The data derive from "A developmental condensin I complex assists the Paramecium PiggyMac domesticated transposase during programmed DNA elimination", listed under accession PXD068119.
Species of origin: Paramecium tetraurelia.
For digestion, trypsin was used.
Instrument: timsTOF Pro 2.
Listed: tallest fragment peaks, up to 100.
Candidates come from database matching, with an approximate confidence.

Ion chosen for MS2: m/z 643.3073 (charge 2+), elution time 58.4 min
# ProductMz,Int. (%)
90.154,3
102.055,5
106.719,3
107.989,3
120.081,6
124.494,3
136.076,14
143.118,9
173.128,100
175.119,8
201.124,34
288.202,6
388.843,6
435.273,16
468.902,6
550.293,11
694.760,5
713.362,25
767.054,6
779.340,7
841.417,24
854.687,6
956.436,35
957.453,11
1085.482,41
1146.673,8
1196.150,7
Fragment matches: 102.055 is imm E | 120.081 is imm F | 136.076 is imm Y | 173.128 is a2 | 175.119 is y1 | 201.124 is b2 | 288.202 is y2 | 435.273 is y3 | 550.293 is y4 | 713.362 is y5 | 841.417 is y6 | 956.436 is y7 | 1085.482 is y8
Proposed sequence: SLEDQYDFIR
How sure: confident
Not ruled out: none close
Modified residues: none; Formula: C57H84N14O20; Precursor error: +1.1 ppm; Backbone bonds with an ion: 8 of 9; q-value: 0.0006; Neutral mass: 1284.600 Da